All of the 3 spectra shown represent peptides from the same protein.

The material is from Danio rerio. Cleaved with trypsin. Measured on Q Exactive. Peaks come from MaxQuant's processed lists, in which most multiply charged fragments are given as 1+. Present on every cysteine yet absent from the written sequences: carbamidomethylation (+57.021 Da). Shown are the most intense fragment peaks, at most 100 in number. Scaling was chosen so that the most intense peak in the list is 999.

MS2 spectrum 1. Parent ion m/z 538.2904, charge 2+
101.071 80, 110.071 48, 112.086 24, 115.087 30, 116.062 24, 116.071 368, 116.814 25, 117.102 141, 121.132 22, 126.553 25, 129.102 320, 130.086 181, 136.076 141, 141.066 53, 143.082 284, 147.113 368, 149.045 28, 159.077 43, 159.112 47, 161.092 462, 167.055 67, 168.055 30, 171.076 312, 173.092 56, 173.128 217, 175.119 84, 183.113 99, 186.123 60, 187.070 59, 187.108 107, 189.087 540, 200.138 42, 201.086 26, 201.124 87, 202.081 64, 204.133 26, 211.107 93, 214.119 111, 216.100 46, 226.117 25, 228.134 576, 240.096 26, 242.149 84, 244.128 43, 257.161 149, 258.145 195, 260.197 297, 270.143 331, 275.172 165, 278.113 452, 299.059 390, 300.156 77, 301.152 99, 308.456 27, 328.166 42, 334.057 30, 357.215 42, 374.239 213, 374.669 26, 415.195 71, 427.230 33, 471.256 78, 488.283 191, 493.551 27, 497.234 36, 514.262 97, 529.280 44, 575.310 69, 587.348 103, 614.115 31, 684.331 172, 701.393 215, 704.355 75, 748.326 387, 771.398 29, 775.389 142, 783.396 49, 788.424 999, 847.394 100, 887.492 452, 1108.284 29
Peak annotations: y_1 147.11, y_2 275.17, y_3 374.24, y_4 488.28, y_5 587.35, y_6 701.39, y_7 788.42, y_8 887.49, b_2 189.09, y_1-H2O 129.10, y_1-NH3 130.09, y_2-H2O 257.16, y_2-NH3 258.15, y_3-NH3 357.22, y_4-NH3 471.26, y_7-NH3 771.40, b_2-H2O 171.08, b_3-H2O 270.14, b_7-H2O 684.33, b_8-H2O 783.40, a_2 161.09, precursor-H2O²⁺ 529.28, int. VS-CO 159.11, int. TV-CO 173.13, int. TV-H2O 183.11, int. NV-CO 186.12, int. VS 187.11, int. VQ-CO 200.14, int. TV 201.12, int. SN 202.08, int. NV 214.12, int. VQ 228.13, int. VSN 301.15, int. SNVN 415.20, int. NVNV 427.23, immonium Q 101.07
Peptide call: STVSNVNVQK, probability 99%

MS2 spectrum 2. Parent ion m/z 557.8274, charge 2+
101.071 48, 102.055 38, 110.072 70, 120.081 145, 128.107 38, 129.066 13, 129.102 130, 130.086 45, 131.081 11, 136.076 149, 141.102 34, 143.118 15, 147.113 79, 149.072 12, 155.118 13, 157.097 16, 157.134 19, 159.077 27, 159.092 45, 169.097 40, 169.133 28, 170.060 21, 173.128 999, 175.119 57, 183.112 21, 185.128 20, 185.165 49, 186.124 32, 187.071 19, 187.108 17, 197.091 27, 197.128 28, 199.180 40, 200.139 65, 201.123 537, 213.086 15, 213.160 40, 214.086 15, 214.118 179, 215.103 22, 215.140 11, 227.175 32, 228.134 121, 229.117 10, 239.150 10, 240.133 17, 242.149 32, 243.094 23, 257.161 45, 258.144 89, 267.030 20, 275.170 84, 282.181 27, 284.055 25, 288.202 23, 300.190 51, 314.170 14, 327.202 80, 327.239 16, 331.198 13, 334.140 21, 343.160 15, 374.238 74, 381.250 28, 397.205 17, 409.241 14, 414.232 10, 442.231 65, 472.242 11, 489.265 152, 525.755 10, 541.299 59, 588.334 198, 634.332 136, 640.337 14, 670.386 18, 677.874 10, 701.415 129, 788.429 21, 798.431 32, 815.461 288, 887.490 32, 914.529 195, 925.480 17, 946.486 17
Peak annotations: y_1 147.11, y_2 275.17, y_3 374.24, y_4 489.27, y_5 588.33, y_6 701.42, y_7 815.46, y_8 914.53, b_2 201.12, b_3 300.19, b_4 414.23, y_1-H2O 129.10, y_1-NH3 130.09, y_2-H2O 257.16, y_2-NH3 258.14, y_4-NH3 472.24, y_7-NH3 798.43, b_2-H2O 183.11, b_3-H2O 282.18, b_4-NH3 397.21, a_2 173.13, int. IV-CO 185.17, int. VN-CO 186.12, int. VD-CO 187.11, int. NI-CO 200.14, int. IV 213.16, int. VN 214.12, int. VD 215.10, int. NI 228.13, int. VDV 314.17, int. IVN 327.20, int. DVQ 343.16, int. NIVD 442.23, immonium Q 101.07
Peptide call: SIVNIVDVQK, probability 99%

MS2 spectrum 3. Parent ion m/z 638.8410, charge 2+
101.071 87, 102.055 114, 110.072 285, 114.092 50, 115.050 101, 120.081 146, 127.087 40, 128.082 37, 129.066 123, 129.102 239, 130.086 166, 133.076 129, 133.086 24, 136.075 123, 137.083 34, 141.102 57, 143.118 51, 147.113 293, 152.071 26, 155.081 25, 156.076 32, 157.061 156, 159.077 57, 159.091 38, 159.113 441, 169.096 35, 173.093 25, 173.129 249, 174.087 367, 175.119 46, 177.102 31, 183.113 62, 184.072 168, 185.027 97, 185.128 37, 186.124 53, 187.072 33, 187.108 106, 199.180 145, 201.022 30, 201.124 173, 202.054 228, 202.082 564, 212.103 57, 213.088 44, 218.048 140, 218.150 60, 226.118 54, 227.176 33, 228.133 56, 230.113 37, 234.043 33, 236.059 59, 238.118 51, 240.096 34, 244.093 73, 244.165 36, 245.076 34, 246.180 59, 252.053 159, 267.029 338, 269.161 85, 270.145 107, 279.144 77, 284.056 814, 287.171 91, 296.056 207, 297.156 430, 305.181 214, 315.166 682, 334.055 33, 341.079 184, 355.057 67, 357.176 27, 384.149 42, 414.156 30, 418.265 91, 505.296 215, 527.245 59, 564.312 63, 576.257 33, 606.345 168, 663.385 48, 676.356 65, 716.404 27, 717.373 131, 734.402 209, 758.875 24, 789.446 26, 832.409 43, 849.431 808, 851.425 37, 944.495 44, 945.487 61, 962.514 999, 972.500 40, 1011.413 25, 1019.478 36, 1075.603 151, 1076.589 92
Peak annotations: y_1 147.11, y_2 218.15, y_3 305.18, y_4 418.27, y_5 505.30, y_6 606.35, y_7 734.40, y_8 849.43, y_9 962.51, y_10 1075.60, b_2 202.08, b_3 315.17, b_9 972.50, y_1-H2O 129.10, y_1-NH3 130.09, y_2-NH3 201.12, y_7-NH3 717.37, y_8-NH3 832.41, y_9-H2O 944.50, y_9-NH3 945.49, b_2-H2O 184.07, b_3-H2O 297.16, a_2 174.09, a_3 287.17, int. SA 159.08, int. II-CO 199.18, int. QT-H2O 212.10, int. II 227.18, int. QT 230.11, int. DQ 244.09, int. IDQ 357.18, immonium Q 101.07
Peptide call: NSIIDQTSLSAK, probability 99%

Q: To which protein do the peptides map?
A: Uncharacterized protein tnxba isoform X1 (tnxba, A0AC58HJB9).